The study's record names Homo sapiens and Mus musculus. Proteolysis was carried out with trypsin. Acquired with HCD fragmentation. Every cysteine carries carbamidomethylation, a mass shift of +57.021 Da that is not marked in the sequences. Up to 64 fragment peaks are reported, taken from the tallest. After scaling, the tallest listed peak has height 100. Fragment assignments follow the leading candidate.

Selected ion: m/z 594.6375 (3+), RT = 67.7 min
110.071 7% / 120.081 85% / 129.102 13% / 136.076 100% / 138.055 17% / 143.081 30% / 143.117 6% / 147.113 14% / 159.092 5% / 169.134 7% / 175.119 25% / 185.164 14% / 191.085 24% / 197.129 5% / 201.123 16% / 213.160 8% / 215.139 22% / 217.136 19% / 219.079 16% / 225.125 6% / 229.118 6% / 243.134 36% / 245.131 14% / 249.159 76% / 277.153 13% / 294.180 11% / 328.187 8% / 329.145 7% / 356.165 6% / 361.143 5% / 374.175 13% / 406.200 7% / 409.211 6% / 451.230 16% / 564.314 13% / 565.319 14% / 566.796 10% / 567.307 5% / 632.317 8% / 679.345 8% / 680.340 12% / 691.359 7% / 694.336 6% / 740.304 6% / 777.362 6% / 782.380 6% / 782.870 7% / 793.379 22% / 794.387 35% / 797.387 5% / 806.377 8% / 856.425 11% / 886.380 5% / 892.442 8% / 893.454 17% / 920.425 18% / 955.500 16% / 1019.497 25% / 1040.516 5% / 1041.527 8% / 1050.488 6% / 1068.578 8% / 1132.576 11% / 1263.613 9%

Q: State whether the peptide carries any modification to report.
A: Yes. Reportable: oxidation on M12.

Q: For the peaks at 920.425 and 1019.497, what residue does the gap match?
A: The match is valine (V): gap 99.072, residue mass 99.068.

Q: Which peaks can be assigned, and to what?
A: [(110.071, "Imm-H"), (120.081, "Imm-F"), (129.102, "y1-H2O"), (136.076, "Imm-Y"), (147.113, "y1"), (185.164, "int(IV-CO)"), (213.160, "int(IV)"), (215.139, "int(IE-CO)"), (217.136, "int(LM-CO)"), (225.125, "int(IE-H2O)"), (243.134, "int(IE)"), (245.131, "int(LM)"), (249.159, "a2"), (277.153, "b2"), (294.180, "y2"), (329.145, "int(VND)"), (356.165, "int(ELM-H2O)"), (374.175, "int(ELM)"), (406.200, "b3"), (566.796, "y9++"), (632.317, "y10++"), (680.340, "y11-NH3++"), (691.359, "y5"), (806.377, "y6"), (856.425, "y7-CH4SO"), (920.425, "y7"), (955.500, "y8-CH4SO"), (1019.497, "y8"), (1068.578, "y9-CH4SO"), (1132.576, "y9"), (1263.613, "y10")]

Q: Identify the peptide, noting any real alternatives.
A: YIELMIVNDHLM[Oxidation]FK (prob. 0.99)

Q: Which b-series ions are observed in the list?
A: b2 and b3.